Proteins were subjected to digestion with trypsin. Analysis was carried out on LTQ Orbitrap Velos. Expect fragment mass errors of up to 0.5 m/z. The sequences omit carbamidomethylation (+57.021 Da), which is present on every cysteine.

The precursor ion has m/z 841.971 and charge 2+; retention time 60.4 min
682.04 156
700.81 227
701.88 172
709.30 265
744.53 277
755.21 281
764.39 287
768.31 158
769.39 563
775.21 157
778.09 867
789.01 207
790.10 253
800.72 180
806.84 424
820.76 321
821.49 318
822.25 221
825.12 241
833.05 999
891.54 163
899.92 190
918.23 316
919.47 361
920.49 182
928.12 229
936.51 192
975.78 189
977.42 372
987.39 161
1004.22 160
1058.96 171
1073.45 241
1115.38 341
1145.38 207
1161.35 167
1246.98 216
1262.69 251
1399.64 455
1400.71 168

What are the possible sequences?
(pyro)-QRVWGVPIPVFHHK
Confidence: confident

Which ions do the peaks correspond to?
y6 (764.39) | y9 +VPI (1073.45) | b6 (709.30) | b8 +PI (919.47) | b10 +PV (1115.38) | b11 +F (1262.69) | b12 +H (1399.64) | parent-H2O++ (833.05) | b8 isotope (920.49) | b12 isotope (1400.71)

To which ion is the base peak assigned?
Peak at m/z 833.05, assigned parent-H2O++: the whole peptide after loss of water.

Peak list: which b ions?
b6, b8, b10, b11 and b12.

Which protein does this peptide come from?
Isoleucine--tRNA ligase, mitochondrial (IARS2, Q9NSE4), residues 525 to 538.

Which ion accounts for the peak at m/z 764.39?
Identity of m/z 764.39: y6 - the last 6 residues (PVFHHK), charge 1+.